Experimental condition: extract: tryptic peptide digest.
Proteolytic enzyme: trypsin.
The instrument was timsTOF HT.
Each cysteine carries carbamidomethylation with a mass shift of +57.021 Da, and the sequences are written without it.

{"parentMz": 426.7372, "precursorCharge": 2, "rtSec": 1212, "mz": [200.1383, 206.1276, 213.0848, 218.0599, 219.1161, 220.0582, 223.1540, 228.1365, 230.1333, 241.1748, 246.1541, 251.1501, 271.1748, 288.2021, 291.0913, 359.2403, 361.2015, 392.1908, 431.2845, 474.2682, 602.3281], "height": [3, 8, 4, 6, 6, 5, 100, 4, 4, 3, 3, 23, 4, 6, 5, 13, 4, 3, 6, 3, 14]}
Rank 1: HIQDALR [high, 95%]
Mods: none
Chemical formula: C36H61N13O11
Calculated monoisotopic mass: 851.4613 Da
Intensity explained: 74%
Bond coverage: 4 of 6
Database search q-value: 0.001
Source protein: C-type lectin domain-containing protein (A2M, A0A8B9DKX2)
Protein positions: 1194-1200
Species: Anser cygnoides
Precursor neutral mass: 851.460 Da
Order taken from the database: H1-I2, L6-R7
Ions assigned: 288.2021 -> y2; 359.2403 -> y3; 474.2682 -> y4; 602.3281 -> y5; 251.1501 -> b2; 271.1748 -> y2-NH3; 361.2015 -> b3-H2O; 223.1540 -> a2